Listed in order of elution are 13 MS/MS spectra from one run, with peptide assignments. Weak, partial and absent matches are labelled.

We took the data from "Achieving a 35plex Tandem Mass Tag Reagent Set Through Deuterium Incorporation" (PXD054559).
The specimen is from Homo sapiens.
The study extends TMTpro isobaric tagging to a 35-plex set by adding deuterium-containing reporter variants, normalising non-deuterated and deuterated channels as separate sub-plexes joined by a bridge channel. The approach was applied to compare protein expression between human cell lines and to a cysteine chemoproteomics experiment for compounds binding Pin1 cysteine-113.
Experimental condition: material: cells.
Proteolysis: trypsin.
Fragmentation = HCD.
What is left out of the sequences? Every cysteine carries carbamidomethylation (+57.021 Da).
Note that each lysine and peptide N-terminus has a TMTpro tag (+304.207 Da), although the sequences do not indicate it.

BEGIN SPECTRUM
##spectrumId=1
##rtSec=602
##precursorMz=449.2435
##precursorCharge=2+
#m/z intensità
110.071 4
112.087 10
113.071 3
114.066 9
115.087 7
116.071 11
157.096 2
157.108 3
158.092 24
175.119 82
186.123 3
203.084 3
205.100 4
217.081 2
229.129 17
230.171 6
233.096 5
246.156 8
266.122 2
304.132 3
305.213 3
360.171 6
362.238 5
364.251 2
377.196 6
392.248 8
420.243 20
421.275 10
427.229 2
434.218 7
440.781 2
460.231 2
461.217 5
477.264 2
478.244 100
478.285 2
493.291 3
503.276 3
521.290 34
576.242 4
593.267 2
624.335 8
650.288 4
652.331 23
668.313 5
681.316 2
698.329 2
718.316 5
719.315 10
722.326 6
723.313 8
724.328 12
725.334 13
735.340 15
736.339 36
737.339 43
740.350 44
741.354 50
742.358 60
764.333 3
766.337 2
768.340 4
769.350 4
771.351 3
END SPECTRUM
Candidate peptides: no reliable match
Observed mass: 896.472 Da

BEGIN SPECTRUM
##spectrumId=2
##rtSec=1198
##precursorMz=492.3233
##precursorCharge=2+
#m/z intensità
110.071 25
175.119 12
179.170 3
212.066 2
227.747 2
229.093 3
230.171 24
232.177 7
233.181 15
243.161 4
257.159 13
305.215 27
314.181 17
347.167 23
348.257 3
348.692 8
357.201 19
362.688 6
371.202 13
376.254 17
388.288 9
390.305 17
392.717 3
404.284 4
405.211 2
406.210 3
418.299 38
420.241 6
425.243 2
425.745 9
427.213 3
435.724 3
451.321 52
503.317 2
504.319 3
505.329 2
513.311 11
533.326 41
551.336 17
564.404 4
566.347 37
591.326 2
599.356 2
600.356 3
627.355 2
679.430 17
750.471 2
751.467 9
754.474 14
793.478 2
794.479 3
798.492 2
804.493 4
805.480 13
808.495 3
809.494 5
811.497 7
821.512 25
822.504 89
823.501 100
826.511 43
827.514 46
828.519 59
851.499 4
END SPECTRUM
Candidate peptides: unassigned
Observed mass: 982.632 Da

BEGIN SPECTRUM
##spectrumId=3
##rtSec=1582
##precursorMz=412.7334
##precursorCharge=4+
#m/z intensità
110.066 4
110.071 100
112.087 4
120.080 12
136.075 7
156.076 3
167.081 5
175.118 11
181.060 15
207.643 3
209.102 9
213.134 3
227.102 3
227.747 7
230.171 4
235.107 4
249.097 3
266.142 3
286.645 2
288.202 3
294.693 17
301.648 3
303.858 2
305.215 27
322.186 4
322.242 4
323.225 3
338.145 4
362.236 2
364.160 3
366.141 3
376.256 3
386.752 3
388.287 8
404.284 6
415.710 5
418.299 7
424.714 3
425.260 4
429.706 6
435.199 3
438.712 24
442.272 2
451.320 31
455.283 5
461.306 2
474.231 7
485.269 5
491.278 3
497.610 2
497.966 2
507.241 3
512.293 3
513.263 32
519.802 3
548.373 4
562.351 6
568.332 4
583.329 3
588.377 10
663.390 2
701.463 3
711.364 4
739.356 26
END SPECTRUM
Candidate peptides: unidentified
Observed mass: 1646.904 Da

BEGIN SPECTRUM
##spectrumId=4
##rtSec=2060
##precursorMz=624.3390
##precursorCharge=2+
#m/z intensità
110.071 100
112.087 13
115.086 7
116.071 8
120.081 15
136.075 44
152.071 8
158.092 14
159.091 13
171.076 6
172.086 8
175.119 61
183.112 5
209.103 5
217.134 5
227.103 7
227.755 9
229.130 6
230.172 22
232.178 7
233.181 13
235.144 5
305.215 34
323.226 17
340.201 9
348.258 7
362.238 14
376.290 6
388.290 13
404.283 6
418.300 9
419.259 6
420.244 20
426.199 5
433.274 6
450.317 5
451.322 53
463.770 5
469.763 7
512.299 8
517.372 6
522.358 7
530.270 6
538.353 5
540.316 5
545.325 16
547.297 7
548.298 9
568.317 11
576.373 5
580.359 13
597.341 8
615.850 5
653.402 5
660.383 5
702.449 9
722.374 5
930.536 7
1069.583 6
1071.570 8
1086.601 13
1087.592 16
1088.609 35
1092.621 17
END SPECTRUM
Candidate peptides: no confident match
Observed mass: 1246.663 Da

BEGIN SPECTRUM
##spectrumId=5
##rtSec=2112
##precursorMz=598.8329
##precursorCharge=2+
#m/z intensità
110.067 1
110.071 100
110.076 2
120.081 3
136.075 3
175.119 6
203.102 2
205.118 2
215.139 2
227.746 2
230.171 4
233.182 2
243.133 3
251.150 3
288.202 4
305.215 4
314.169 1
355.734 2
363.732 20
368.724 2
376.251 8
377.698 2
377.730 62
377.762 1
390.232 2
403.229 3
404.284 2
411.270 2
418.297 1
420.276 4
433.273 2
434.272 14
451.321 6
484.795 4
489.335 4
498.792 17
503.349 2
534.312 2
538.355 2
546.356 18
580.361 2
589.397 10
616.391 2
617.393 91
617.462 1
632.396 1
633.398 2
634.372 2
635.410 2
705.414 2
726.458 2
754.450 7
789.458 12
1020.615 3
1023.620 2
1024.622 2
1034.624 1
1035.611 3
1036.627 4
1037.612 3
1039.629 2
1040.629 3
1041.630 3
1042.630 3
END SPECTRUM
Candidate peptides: not identified
Observed mass: 1195.651 Da

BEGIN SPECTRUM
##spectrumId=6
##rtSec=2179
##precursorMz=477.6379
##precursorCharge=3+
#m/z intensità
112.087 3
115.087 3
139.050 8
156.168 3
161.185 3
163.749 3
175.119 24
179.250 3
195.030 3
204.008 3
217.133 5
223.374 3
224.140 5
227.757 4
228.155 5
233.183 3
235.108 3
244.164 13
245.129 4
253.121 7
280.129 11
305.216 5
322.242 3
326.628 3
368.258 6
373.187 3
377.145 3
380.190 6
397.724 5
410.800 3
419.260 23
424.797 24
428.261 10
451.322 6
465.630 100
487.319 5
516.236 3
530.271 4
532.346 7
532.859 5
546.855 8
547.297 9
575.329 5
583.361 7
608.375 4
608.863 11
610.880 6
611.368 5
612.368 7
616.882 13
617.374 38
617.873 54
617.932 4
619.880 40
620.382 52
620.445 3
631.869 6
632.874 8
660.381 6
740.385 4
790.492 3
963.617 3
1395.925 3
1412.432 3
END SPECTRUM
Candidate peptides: no peptide assigned
Observed mass: 1429.892 Da

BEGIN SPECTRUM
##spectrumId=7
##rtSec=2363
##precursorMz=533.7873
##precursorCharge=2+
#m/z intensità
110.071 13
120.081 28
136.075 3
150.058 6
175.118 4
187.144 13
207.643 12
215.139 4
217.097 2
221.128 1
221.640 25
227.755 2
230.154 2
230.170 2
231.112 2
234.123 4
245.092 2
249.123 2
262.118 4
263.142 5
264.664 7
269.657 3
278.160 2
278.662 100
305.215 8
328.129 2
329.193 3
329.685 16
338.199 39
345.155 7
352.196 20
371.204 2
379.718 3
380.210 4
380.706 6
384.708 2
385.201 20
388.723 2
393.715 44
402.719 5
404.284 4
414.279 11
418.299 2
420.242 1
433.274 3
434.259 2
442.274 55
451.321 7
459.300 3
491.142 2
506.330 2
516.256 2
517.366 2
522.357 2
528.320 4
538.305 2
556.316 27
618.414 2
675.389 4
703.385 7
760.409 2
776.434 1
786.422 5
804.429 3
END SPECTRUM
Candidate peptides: no peptide assigned
Observed mass: 1065.560 Da

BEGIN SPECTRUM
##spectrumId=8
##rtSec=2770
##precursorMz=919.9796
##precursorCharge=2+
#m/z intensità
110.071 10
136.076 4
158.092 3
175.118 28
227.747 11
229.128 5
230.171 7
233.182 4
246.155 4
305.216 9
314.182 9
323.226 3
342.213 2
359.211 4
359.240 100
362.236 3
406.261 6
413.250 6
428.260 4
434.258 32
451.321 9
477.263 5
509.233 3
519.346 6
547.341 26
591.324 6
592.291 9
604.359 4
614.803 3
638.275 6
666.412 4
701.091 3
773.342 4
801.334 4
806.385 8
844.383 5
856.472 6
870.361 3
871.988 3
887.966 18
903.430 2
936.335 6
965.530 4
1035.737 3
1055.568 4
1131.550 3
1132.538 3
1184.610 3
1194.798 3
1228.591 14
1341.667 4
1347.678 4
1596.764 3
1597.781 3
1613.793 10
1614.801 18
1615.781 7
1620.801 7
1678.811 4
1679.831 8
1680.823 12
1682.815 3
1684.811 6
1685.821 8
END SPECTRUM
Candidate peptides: no peptide assigned
Observed mass: 1837.945 Da

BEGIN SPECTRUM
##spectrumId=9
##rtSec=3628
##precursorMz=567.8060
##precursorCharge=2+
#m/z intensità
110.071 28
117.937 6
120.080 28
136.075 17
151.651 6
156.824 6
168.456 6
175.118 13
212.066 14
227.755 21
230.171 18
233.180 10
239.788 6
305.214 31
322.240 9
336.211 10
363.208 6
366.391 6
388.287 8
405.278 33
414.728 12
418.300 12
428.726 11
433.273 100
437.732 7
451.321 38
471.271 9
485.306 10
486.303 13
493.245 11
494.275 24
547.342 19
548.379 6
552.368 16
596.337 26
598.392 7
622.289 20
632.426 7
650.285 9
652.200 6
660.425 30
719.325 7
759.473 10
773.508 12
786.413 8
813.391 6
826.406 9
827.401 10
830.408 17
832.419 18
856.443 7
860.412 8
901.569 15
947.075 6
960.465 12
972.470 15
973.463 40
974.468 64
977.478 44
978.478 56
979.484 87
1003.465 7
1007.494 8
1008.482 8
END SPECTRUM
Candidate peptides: no confident match
Observed mass: 1133.597 Da

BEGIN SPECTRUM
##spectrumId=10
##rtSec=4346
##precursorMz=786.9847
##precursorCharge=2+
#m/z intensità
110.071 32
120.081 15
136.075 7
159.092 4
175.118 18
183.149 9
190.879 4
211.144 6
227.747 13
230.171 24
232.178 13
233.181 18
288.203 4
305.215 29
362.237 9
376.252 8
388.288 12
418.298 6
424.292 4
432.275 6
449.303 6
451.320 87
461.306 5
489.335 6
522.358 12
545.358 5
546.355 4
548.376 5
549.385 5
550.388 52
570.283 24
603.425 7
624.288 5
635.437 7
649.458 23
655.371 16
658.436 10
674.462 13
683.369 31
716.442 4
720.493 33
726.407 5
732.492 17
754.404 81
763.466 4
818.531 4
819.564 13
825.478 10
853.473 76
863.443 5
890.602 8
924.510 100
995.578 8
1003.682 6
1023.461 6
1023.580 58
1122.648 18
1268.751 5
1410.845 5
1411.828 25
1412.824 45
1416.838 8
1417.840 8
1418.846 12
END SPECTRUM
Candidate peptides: no confident match
Observed mass: 1571.955 Da

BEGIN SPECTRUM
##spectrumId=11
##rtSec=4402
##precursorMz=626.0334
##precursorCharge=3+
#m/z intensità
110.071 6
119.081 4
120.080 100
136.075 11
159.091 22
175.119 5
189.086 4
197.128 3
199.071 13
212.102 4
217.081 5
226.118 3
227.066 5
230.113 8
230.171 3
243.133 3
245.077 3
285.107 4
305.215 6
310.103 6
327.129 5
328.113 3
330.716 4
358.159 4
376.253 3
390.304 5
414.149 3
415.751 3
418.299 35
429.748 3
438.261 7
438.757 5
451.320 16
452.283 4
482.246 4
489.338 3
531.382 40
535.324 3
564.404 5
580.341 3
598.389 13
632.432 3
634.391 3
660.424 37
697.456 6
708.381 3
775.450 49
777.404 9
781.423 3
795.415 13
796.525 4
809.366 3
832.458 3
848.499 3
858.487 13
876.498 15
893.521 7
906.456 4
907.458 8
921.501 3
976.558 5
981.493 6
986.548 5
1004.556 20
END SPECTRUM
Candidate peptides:
1. TTNSSWVVVFK | 0.90
Chemical formula: C75[13C]14H140N16[15N]4O23 | Source protein: Phosphatidylinositol-binding clathrin assembly protein (PICALM, Q13492) | Species: Homo sapiens | Observed mass: 1875.078 Da
Interpreted peaks:
120.080: immonium F
159.091: immonium W
305.215: whole tag
451.320: y1
598.389: y2
697.456: y3
708.381: b4
777.404: b5-H2O
795.415: b5
796.525: y4
981.493: b6

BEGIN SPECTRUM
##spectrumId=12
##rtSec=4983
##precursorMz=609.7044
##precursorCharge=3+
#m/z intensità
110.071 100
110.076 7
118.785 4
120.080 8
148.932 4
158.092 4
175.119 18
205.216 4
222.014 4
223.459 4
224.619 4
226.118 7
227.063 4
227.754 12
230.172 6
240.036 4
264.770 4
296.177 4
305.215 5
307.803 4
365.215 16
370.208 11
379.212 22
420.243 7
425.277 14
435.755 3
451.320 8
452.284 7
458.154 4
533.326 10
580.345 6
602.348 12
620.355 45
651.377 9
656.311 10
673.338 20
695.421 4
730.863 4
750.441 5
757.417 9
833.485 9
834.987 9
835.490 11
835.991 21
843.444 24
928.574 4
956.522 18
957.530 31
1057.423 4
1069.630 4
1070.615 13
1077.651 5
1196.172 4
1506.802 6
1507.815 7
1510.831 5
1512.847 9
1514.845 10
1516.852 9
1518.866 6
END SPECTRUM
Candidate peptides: unknown
Observed mass: 1826.091 Da

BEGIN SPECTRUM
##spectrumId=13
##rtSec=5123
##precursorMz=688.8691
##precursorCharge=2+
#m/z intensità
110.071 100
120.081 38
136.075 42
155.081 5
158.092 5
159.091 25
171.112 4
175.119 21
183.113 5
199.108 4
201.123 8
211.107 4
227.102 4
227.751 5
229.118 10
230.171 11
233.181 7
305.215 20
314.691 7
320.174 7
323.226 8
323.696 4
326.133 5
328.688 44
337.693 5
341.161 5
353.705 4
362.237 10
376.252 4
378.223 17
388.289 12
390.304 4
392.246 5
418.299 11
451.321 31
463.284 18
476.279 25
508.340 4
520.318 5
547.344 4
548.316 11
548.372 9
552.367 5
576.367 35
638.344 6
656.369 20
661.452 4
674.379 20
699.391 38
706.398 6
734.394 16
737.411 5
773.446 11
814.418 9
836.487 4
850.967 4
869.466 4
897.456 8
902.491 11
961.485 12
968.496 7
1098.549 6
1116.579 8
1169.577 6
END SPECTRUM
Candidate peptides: unassigned
Observed mass: 1375.724 Da